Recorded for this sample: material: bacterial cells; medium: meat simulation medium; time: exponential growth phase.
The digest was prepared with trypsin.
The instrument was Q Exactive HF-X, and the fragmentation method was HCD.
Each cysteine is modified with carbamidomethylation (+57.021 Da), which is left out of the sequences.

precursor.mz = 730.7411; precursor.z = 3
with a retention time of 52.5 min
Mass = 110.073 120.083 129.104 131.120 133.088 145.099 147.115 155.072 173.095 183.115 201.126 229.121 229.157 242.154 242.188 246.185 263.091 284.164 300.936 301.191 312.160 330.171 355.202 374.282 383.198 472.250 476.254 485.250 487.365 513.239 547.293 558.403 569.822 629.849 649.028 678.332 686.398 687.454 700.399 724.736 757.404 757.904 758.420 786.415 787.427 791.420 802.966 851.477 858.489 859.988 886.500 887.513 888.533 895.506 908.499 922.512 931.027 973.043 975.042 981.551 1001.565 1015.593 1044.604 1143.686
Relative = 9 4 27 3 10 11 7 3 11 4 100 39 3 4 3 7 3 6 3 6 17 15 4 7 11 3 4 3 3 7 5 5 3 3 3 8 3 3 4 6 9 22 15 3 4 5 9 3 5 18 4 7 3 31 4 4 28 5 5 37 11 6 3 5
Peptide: DLTAANFNSLKQEAEALKVK
Posterior probability: 99%
Mods: none | Elemental formula: C96H160N26O32 | Monoisotopic mass: 2189.1692 Da | Explained intensity: 69% | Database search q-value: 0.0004 | Protein: Lipoprotein (CKN69_07230, A0A7Z8CYJ7) | Residues: 167-186 | Precursor neutral mass: 2189.201 Da | Order taken from the database: D1-L2, F7-L10, Q12-A14
Marked peaks:
| m/z | ion |
|---|---|
| 120.083 | immonium F |
| 129.104 | y1-H2O |
| 145.099 | int(TA-CO) |
| 147.115 | y1 |
| 173.095 | int(TA) |
| 201.126 | a2 |
| 229.121 | b2 |
| 229.157 | y2-NH3 |
| 242.188 | int(LK) |
| 246.185 | y2 |
| 312.160 | b3-H2O |
| 330.171 | b3 |
| 374.282 | y3 |
| 383.198 | b4-H2O |
| 472.250 | b5 |
| 487.365 | y4 |
| 558.403 | y5 |
| 687.454 | y6 |
| 724.736 | precursor-H2O 3+ |
| 802.966 | y14 2+ |
| 851.477 | y15-NH3 2+ |
| 859.988 | y15 2+ |
| 886.500 | y16-H2O 2+ |
| 895.506 | y16 2+ |
| 922.512 | y17-NH3 2+ |
| 931.027 | y17 2+ |
| 973.043 | y18-NH3 2+ |
| 981.551 | y18 2+ |
| 1015.593 | y9 |
| 1143.686 | y10 |